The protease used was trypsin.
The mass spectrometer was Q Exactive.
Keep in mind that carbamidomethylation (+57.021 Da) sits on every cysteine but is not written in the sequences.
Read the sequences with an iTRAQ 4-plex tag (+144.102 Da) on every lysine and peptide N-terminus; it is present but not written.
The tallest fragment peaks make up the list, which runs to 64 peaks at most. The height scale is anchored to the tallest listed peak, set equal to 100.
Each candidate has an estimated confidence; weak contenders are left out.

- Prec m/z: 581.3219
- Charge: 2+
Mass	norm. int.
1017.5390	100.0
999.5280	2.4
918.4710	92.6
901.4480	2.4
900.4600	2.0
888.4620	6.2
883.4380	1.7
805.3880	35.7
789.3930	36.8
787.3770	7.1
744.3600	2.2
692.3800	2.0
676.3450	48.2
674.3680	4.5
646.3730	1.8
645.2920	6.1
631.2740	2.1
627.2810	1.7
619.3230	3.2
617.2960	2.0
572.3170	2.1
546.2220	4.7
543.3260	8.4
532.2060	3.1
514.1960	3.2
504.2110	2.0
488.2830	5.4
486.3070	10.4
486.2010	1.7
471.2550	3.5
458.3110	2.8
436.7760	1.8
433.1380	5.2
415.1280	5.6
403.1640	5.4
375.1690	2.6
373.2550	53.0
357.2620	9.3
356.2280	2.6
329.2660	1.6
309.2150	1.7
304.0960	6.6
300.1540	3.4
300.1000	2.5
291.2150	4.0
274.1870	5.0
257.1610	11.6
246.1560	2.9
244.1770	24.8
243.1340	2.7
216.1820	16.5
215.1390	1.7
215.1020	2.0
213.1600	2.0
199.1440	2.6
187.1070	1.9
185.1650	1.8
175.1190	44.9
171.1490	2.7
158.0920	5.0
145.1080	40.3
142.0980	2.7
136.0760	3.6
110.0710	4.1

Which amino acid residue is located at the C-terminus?
Arginine, written R.

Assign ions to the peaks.
918.4710 -> y8; 373.2550 -> y3; 676.3450 -> y6; 175.1190 -> y1; 145.1080 -> intact tag; 789.3930 -> b6; 805.3880 -> y7; 244.1770 -> b1; 216.1820 -> a1; 257.1610 -> y2-NH3; 486.3070 -> b3; 357.2620 -> b2; 543.3260 -> b4; 787.3770 -> y7-H2O; 304.0960 -> int. GMD; 888.4620 -> b7; 403.1640 -> int. GMDV; 488.2830 -> y4; 433.1380 -> int. EGMD; 158.0920 -> y1-NH3; 274.1870 -> y2; 674.3680 -> b5; 471.2550 -> y4-NH3; 300.1540 -> int. LEG; 619.3230 -> y5; 458.3110 -> a3; 171.1490 -> int. VV-CO; 243.1340 -> int. LE; 356.2280 -> y3-NH3; 199.1440 -> int. VV; 901.4480 -> y8-NH3; 572.3170 -> precursor-H2O^2; 215.1020 -> int. DV; 900.4600 -> y8-H2O; 187.1070 -> int. DV-CO; 646.3730 -> a5; 215.1390 -> int. LE-CO; 329.2660 -> a2

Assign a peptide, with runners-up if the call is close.
VLEGMDVVR
Confidence in the match: 0.99

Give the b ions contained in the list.
b1, b2, b3, b4, b5, b6 and b7.

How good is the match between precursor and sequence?
The error is -4.5 ppm, given a calculated m/z of 581.3245.